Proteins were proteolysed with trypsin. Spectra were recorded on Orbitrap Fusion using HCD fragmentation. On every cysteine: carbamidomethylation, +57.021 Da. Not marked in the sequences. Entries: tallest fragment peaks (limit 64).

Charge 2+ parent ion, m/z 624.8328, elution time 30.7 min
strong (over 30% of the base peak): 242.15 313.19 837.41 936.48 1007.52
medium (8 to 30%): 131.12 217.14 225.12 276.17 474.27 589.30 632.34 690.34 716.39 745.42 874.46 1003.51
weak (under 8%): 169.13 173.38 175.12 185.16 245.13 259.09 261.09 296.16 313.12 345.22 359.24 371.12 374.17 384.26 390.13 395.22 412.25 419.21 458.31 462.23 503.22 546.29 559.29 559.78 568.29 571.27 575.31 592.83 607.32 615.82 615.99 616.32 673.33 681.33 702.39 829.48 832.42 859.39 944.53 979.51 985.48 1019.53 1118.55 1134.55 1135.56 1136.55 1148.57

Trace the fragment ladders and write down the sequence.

For precursor m/z 624.8328 and charge 2+: neutral mass 1247.651 Da.

Starting from water plus a proton (19.018), the y series reads from the C-terminus:
y1 175.12: +156.10 = R
y3 359.24: +184.12 = a mass that would fit A + L/I
y4 474.27: +115.03 = D
y5 589.30: +115.03 = tentatively D
y6 690.34: +101.04 = T
y7 837.41: +147.07 = F
y8 936.48: +99.07 = V
y9 1007.52: +71.04 = A
y10 1135.56: +128.04 = Q
Difference between MH+ and the last y ion: 113.10 = L/I

Series: b; read from: N-terminus; start: a proton (1.007):
b2 242.15: +241.14 = a mass that would fit L/I + Q
b3 313.19: +71.04 = A
b4 412.25: +99.06 = V
b? 1003.51: +591.26 = unidentified residues
Subtract the last b ion from the whole peptide (MH+, less water): 227.14 = a mass that would fit A + R, or L/I + N, or Q + V

From b 1003.51, y 359.24 and the neutral mass: 113.08 = L/I
From b 1003.51, y 175.12 and the neutral mass: 71.04 = A

These steps get as far as LQAVFT(115.03 Da)DLAR, leaving the gaps open. L is written for L/I.

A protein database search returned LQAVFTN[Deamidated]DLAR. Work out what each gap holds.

The gap of 115.03 is N[Deamidated], calculated 115.027.
Calculated mass 1247.651 Da; observed 1247.651 Da.

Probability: 99%
Marked peaks:
y1: 175.12
b2-NH3: 225.12
b2: 242.15
b3-NH3: 296.16
b3: 313.19
y3: 359.24
a4: 384.26
b4-NH3: 395.22
b4: 412.25
y7++: 419.21
y4: 474.27
y10-H2O++: 559.29
y10-NH3++: 559.78
y10++: 568.29
y5: 589.30
p-H2O++: 615.82
p-NH3++: 616.32
y6: 690.34
y7: 837.41
y8: 936.48
b9: 1003.51
y9: 1007.52
y10-NH3: 1118.55
y10: 1135.56